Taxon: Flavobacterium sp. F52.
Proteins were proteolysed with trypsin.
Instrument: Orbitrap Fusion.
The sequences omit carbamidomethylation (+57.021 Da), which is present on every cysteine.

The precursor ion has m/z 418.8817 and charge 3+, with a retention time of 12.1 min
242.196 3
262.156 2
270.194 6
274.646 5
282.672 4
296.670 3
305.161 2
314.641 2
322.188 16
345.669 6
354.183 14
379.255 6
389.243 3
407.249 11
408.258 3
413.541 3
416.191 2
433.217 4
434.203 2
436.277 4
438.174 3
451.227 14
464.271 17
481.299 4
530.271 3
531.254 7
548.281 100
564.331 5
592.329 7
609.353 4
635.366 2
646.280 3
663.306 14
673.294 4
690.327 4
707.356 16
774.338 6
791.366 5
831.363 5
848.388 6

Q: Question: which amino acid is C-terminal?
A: R, arginine.

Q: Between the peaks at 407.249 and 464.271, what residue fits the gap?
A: The gap amounts to 57.022; the matching residue is glycine (G) at residue mass 57.021.

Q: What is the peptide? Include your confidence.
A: RLHGQDPEFR (confidence 0.99)

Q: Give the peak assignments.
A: y4 = 548.281 | b4 = 464.271 | y2 = 322.188 | b6 = 707.356 | b6^2 = 354.183 | y5 = 663.306 | y3 = 451.227 | b3 = 407.249 | y4-NH3 = 531.254 | b5 = 592.329 | a3 = 379.255 | y7 = 848.388 | b6-NH3^2 = 345.669 | b2 = 270.194 | y6-NH3 = 774.338 | y6 = 791.366 | y4^2 = 274.646 | a5 = 564.331 | y7-NH3 = 831.363 | a4 = 436.277 | y3-H2O = 433.217 | b6-NH3 = 690.327 | y5-NH3 = 646.280 | a2 = 242.196 | y4-H2O = 530.271 | b3-H2O = 389.243 | b5^2 = 296.670 | int(HGQD) = 438.174 | y2-NH3 = 305.161 | y3-NH3 = 434.203

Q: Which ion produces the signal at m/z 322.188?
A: That's y2 at m/z 322.188, in other words the last 2 residues (FR), charge 1+.